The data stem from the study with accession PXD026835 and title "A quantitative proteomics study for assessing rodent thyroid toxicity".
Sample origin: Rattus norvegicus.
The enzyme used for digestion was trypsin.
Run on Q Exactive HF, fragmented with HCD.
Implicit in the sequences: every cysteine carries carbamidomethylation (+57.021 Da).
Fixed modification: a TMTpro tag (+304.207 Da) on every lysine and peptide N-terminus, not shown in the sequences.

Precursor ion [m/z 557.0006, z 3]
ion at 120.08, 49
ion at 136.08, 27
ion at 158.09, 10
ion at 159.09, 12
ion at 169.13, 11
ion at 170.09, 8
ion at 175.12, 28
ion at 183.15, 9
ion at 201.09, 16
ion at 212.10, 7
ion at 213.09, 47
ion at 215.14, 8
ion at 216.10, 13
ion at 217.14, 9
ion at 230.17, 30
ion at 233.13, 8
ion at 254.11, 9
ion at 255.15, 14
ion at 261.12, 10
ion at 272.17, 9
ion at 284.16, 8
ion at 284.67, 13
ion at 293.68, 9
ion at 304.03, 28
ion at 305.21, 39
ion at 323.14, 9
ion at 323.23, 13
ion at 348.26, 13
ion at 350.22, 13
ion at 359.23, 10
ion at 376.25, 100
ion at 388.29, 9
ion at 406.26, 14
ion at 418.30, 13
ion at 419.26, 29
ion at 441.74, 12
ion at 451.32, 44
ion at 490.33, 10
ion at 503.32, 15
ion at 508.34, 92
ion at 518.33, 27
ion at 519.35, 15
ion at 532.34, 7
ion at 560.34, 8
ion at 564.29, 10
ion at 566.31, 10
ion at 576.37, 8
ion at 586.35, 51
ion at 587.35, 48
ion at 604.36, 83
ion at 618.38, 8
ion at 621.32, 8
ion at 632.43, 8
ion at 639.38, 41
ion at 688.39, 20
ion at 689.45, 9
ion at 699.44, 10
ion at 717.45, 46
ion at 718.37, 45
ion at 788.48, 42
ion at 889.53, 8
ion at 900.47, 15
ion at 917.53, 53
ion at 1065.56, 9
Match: PTTLAEIMGK
Probability: 98%
Not ruled out: nothing close
Modifications: only the fixed ones; Elemental formula: C62[13C]14H131N13[15N]4O21S; Bonds covered: 8 of 9; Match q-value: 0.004; Stretches of unproven order: P1-T2
Fragment assignments:
305.21,cleaved tag
451.32,y1
490.33,y2-H2O
503.32,b2
508.34,y2
576.37,a3
586.35,b3-H2O
604.36,b3
639.38,y3
689.45,a4
699.44,b4-H2O
717.45,b4
788.48,b5
889.53,a6
917.53,b6